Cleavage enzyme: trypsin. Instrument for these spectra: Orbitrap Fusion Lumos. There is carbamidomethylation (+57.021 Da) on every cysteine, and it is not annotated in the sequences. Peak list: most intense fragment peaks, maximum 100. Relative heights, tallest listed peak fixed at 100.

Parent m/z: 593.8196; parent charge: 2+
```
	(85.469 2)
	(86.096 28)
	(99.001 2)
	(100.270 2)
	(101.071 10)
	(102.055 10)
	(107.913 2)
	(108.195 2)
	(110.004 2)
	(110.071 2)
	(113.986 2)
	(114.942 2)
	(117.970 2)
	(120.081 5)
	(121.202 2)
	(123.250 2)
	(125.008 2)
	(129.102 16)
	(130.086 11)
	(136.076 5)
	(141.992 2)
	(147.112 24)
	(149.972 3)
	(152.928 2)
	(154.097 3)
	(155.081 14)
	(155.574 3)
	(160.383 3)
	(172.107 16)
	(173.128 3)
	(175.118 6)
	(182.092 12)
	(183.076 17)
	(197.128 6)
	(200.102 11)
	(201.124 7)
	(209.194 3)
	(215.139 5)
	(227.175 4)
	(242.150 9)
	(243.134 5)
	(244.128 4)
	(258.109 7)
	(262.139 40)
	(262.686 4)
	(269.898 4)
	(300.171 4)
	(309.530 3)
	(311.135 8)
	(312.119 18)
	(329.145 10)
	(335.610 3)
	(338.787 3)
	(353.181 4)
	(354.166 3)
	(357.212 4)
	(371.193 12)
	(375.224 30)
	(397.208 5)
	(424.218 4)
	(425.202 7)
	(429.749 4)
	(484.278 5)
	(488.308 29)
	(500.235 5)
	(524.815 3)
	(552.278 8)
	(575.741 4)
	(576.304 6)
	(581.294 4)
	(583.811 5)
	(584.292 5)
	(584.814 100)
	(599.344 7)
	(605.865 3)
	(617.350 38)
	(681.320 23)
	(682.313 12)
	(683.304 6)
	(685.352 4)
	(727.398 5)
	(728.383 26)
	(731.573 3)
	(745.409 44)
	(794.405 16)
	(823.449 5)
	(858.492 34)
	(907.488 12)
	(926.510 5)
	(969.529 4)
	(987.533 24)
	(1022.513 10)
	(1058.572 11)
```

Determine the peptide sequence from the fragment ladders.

The 2+ precursor ion, m/z 593.8196, has neutral mass 1185.625 Da.

The y ladder begins at 19.018 (water plus a proton) and is read from the C-terminus:
y1 147.112: +128.094 = K
y2 262.139: +115.027 = D
y3 375.224: +113.085 = L/I
y4 488.308: +113.084 = L/I
y5 617.350: +129.042 = E
y6 745.409: +128.059 = Q
y7 858.492: +113.083 = L/I
y8 987.533: +129.041 = E
y9 1058.572: +71.039 = A
Whole peptide (MH+) minus the last y ion: 128.06 = Q

b series, N-terminal end first, starting from the mass of a proton (1.007):
b2 200.102: +199.095 = a gap that could be A + Q
b3 329.145: +129.043 = E

QAELQEILDK matches; calculated mass 1185.624 Da. The mass differences alone cannot distinguish L from I.

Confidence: high
Fragment matches:
584.81,precursor-H2O++
745.41,y6+
262.14,y2+
617.35,y5+
858.49,y7+
375.22,y3+
488.31,y4+
86.10,immonium L/I
728.38,y6-NH3+
987.53,y8+
147.11,y1+
681.32,b6-H2O+
312.12,b3-NH3+
183.08,b2-NH3+
172.11,a2+
129.10,y1-H2O+
794.41,b7-H2O+
371.19,ELQ internal
907.49,b8-H2O+
182.09,b2-H2O+
200.10,b2+
1058.57,y9+
130.09,y1-NH3+
1022.51,b9-H2O+
102.06,immonium E
329.15,b3+
101.07,a1+
242.15,LQ internal
311.14,b3-H2O+
552.28,b5-H2O+
258.11,QE internal
599.34,y5-H2O+
425.20,b4-NH3+
727.40,y6-H2O+
500.24,ELQE internal
215.14,EL-CO internal
243.13,EL internal
484.28,LQEI internal
353.18,ELQ-H2O internal
424.22,b4-H2O+
969.53,y8-H2O+
300.17,y5-H2O++
227.18,IL internal
429.75,y7++
357.21,y3-H2O+
244.13,y2-H2O+